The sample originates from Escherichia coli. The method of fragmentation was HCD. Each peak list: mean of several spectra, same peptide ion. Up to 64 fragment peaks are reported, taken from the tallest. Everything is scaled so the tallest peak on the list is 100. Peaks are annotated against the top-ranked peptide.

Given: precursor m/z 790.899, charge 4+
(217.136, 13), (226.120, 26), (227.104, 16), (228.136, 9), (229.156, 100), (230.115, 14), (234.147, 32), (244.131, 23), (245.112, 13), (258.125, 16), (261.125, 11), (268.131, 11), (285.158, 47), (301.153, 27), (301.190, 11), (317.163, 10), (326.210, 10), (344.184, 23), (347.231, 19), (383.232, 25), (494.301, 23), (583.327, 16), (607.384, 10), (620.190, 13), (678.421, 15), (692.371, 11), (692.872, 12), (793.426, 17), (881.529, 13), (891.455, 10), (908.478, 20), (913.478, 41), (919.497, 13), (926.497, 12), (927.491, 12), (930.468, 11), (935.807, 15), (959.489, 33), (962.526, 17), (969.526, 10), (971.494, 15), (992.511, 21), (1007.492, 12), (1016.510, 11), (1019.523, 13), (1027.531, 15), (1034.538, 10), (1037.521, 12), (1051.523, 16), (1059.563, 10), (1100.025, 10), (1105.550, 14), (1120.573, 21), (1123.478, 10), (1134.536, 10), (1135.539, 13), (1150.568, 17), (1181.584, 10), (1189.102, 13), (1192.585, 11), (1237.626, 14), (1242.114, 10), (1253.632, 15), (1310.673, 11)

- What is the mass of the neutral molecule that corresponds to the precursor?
  3159.567 Da, calculated as (m/z − 1.00728) × 4.

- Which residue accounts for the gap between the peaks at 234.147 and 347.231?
  Here the gap is 113.084, a match for leucine or isoleucine (L/I) with its residue mass of 113.084.

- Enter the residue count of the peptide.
  Peptide length = 27 residues.

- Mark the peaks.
  y2 +SK (234.15) | y3 +L (347.23) | y4 +F (494.30) | y5 +L (607.38) | y6 +A (678.42) | y8 +DD (908.48) | y9 +E (1037.52) | y11 +GS (1181.58) | y16²⁺ (913.48) | y18²⁺ +LD (1027.53) | y19²⁺ +W (1120.57) | y20²⁺ +H (1189.10) | y21²⁺ +E (1253.63) | y23³⁺ +WI (935.81) | y24³⁺ +A (959.49) | y25³⁺ +V (992.51) | b3 +NAV (285.16) | y8-NH3 (891.46) | b3-NH3 (268.13)

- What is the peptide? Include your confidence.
  #1 NAVAWIEHWLDLRDLFGSEDDALFLSK, probability 99%

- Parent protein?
  Tyrosine recombinase XerC (xerC, P0A8P6), residues 184 to 210.

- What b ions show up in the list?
  b3.

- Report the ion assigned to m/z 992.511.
  m/z 992.511, ion y25³⁺, the last 25 residues (VAWIEHWLDLRDLFGSEDDALFLSK), charge 3+.

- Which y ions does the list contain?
  y2, y3, y4, y5, y6, y8, y9, y11, y16, y18, y19, y20, y21, y23, y24 and y25.